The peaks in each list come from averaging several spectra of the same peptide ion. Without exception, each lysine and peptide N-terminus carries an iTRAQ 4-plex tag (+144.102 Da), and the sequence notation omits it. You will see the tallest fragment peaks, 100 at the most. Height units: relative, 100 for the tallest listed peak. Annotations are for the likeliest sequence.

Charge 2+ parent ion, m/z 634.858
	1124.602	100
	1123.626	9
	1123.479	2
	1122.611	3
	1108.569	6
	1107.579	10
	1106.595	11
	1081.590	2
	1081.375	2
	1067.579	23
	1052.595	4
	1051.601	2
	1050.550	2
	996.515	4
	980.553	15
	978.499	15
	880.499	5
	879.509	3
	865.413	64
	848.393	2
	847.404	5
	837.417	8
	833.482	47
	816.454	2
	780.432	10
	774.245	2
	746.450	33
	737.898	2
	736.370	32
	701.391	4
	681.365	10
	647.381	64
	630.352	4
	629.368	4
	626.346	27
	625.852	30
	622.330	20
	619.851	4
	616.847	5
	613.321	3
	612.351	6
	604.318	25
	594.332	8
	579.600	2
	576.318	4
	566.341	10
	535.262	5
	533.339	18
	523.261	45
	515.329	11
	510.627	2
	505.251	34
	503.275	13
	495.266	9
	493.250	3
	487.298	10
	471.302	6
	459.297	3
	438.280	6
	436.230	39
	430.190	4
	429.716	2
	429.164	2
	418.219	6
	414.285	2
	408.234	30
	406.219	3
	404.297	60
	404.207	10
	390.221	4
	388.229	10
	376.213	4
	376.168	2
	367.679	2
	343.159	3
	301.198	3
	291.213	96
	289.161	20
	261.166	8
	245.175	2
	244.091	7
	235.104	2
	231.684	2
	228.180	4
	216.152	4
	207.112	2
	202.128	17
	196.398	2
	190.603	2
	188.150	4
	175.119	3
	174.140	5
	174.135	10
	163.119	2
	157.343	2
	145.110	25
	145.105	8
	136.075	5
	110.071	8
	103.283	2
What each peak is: y(1) = 291.21, y(2) = 404.30, y(3) = 533.34, y(4) = 647.38, y(5) = 746.45, y(6) = 833.48, y(7) = 980.55, y(8) = 1067.58, b(1) = 202.13, b(2) = 289.16, b(3) = 436.23, b(4) = 523.26, b(5) = 622.33, b(6) = 736.37, b(7) = 865.41, b(8) = 978.50, y(3)-H2O = 515.33, y(4)-H2O = 629.37, y(4)-NH3 = 630.35, y(6)-NH3 = 816.45, y(8)-NH3 = 1050.55, b(3)-H2O = 418.22, b(4)-H2O = 505.25, b(5)-H2O = 604.32, b(7)-H2O = 847.40, b(7)-NH3 = 848.39, a(1) = 174.14, a(2) = 261.17, a(3) = 408.23, a(4) = 495.27, a(5) = 594.33, a(7) = 837.42, p-H2O 2+ = 625.85, p-NH3 2+ = 626.35, SF-CO internal = 207.11, SF internal = 235.10, NE internal = 244.09, VNE internal = 343.16, SVNE internal = 430.19, intact tag = 145.11
Hits: {"GSFSVNEIK": "99%"}
PTMs: only the fixed ones
Cleavages seen: 8 of 8

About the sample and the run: The sample was taken from Plasmodium falciparum. MS/MS fragmentation: HCD.